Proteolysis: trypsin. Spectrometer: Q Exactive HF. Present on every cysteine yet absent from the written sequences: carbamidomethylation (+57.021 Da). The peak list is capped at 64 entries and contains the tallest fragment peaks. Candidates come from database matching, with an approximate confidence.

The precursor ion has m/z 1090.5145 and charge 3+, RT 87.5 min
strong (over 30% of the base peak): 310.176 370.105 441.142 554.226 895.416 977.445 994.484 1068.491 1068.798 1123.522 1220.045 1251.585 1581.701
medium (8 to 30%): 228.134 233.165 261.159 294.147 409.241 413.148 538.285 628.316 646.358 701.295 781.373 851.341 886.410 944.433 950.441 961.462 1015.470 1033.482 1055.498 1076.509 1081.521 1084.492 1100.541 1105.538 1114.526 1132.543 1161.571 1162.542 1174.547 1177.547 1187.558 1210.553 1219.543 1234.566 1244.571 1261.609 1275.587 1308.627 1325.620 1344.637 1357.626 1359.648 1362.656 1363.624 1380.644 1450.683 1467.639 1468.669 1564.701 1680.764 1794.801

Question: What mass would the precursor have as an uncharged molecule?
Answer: 3268.522 Da, which is the difference m/z − 1.00728 multiplied by 3.

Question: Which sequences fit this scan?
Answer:
1. GLLGDATEEFVETLNVNSEQEVNNEEVYK (confidence 0.99)

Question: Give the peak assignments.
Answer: internal LN (228.134), y2 (310.176), y3 (409.241), y4 (538.285), y6 (781.373), b9 (886.410), y7 (895.416), y8-NH3 (977.445), y8 (994.484), b10-H2O (1015.470), b10 (1033.482), precursor-H2O+++ (1084.492), b11-H2O (1114.526), y9 (1123.522), b11 (1132.543), y10-NH3 (1234.566), y10 (1251.585), b12 (1261.609), b13-H2O (1344.637), b13 (1362.656), y11-NH3 (1363.624), y11 (1380.644), y12 (1467.639), y13-NH3 (1564.701), y13 (1581.701), y14 (1680.764), y15 (1794.801)